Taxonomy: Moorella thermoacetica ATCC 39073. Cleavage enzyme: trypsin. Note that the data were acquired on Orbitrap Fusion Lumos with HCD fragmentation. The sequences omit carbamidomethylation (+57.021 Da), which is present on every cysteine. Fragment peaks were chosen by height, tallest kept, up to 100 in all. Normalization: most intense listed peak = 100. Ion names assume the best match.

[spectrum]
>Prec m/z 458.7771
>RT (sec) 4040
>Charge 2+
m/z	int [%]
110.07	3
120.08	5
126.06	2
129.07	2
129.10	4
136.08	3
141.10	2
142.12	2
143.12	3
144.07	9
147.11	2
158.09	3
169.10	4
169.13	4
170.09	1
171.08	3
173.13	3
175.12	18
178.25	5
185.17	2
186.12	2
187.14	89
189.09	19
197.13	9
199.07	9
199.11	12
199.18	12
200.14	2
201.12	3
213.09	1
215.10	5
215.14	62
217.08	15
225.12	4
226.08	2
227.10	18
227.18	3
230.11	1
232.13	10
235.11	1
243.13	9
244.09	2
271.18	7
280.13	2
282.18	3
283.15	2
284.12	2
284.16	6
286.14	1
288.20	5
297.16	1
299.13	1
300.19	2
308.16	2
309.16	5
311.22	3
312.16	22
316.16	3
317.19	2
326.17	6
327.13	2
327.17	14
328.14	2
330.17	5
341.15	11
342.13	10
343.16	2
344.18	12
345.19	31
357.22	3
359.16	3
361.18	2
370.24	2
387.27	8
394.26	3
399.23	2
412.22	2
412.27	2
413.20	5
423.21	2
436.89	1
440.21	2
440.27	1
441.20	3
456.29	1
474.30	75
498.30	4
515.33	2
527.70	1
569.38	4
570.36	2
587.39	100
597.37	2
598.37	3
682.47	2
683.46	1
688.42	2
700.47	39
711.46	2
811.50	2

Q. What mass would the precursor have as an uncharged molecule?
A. Neutral mass: 915.540 Da; formula: (m/z − 1.00728) × 2.

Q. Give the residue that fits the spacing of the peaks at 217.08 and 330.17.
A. Delta = 113.09; match: leucine or isoleucine (L/I) (residue mass 113.08).

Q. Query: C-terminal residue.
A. R, that is, arginine.

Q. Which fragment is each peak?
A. {"587.39": "y5", "187.14": "internal TI-CO", "474.30": "y4", "215.14": "internal TI", "700.47": "y6", "312.16": "b3-H2O", "189.09": "a2", "175.12": "y1", "217.08": "b2", "199.18": "internal II-CO", "197.13": "internal TI-H2O", "199.07": "b2-H2O", "387.27": "y3", "271.18": "y2-NH3", "288.20": "y2", "330.17": "b3", "569.38": "y5-H2O", "173.13": "internal IS-CO", "282.18": "internal ISV-H2O", "158.09": "y1-NH3", "227.18": "internal II", "201.12": "internal IS", "570.36": "y5-NH3", "370.24": "y3-NH3", "300.19": "internal ISV", "682.47": "y6-H2O", "456.29": "y4-H2O"}

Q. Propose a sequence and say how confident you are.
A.
- DTIISVLR (confidence 99%)

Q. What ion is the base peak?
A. The ion y5 accounts for m/z 587.39: the last 5 residues (ISVLR), charge 1+.

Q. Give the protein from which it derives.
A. Flagellar protein FliL (Moth_0783, Q2RKD8), residues 111 to 118; number of other genes with the same peptide: 1.

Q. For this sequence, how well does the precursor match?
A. The error is +0.8 ppm, given a calculated m/z of 458.7767.

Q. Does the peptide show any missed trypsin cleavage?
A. There are none.